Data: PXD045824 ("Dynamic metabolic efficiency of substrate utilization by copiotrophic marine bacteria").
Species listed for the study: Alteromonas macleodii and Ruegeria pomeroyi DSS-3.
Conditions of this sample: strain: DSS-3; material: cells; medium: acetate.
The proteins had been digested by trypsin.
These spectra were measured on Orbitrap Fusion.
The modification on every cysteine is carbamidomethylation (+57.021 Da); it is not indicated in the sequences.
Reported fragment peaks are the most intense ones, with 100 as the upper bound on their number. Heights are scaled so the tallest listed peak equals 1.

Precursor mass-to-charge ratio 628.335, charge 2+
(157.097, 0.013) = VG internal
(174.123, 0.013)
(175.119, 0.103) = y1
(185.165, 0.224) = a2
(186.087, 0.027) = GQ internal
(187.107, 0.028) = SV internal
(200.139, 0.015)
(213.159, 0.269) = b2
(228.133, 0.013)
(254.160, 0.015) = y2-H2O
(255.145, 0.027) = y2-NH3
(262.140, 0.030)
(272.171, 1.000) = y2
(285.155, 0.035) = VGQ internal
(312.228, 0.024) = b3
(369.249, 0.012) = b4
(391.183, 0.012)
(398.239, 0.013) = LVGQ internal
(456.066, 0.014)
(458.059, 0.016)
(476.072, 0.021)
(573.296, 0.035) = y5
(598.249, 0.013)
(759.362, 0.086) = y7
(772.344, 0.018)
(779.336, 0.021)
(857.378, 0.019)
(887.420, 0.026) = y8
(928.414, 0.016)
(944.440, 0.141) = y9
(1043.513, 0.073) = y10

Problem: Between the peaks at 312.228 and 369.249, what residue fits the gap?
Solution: Gap 57.021: glycine (G), residue mass 57.021.

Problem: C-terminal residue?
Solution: R (arginine).

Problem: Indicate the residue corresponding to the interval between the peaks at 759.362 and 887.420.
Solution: The observed gap, 128.058, agrees with the residue mass of glutamine (Q), 128.059.

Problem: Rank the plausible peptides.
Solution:
* VLVGQGESVDPR - 0.99

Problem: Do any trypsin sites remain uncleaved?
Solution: No missed cleavages.

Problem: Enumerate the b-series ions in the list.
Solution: b2, b3 and b4.